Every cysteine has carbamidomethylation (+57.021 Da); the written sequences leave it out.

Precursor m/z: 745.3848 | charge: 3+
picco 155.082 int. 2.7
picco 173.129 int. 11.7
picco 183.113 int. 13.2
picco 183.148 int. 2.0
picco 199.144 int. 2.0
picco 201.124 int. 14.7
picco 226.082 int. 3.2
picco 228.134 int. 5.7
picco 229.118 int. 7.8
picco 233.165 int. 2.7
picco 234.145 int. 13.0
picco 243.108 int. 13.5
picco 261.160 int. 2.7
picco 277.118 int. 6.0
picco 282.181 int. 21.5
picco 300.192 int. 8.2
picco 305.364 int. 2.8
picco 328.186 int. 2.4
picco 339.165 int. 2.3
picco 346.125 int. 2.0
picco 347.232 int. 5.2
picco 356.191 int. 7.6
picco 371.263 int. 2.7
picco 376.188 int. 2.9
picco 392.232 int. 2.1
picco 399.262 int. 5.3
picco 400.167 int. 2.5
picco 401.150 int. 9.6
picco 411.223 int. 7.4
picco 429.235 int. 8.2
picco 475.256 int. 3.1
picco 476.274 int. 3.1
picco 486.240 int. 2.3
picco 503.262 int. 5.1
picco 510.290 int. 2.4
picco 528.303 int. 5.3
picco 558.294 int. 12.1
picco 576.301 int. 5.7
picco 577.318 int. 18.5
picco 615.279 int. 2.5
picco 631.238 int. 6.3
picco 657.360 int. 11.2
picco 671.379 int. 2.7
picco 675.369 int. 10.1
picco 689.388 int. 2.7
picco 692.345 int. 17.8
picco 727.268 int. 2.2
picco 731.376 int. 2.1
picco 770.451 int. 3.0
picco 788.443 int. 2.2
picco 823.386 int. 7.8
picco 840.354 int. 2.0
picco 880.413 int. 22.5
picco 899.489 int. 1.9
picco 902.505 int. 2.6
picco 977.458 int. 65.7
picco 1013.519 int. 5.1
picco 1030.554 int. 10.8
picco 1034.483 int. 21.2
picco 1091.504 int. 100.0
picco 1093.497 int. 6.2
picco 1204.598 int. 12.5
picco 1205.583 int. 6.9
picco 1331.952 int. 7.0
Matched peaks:
- y2 +SK, 234.145
- y3 +I, 347.232
- y4 +E, 476.274
- y5 +T, 577.318
- y6 +D, 692.345
- y7 +M, 823.386
- y8 +G, 880.413
- y9 +P, 977.458
- y10 +G, 1034.483
- y11 +G, 1091.504
- y12 +I, 1204.598
- b2 +VT, 201.124
- b3 +V, 300.192
- b4 +V, 399.262
- b5 +E, 528.303
- b6 +F, 675.369
- b7 +L, 788.443
- b8 +N, 902.505
- b9 +Q, 1030.554
- b2-H2O, 183.113
- b3-H2O, 282.181
- b5-H2O, 510.290
- b6-H2O, 657.360
- b7-H2O, 770.451
- b9-NH3, 1013.519
- a2, 173.129
- a4, 371.263
- int GP, 155.082
- int VV, 199.144
- int LN, 228.134
- int VE, 229.118
- int FL-CO, 233.165
- int NQ, 243.108
- int FL, 261.160
- int EF, 277.118
- int VVE, 328.186
- int DTE, 346.125
- int LNQ, 356.191
- int VEF, 376.188
- int PGMD, 401.150
- int TVVE, 429.235
- int VVEF, 475.256
- int FLNQ, 503.262
- int PGMDTE, 631.238
Ranking:
1. VTVVEFLNQIGGPGMDTEISK 99%
PTMs: none
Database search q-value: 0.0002
Protein's organism: Verticillium dahliae
Precursor neutral mass: 2233.133 Da

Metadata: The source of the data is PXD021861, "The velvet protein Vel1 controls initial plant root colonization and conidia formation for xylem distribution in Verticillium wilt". Taxon: Verticillium dahliae JR2. Mycelium grown 72 h in potato dextrose medium; lysate GFP-Trap pull-down, glycine elution, chloroform-methanol precipitation, RapiGest, trypsin digestion, StageTip cleanup; nanoLC on PepMap C18 50 cm column, Q Exactive HF, HCD, label-free quantification. Experimental condition: strain: JR2; material: mycelium; medium: potato dextrose medium; time: 72 h growth; extract: GFP-Trap affinity pull-down. The protease here was trypsin. For these measurements the instrument was Q Exactive HF. Fragment m/z values are singly charged equivalents where a charge could be assigned, and as recorded otherwise.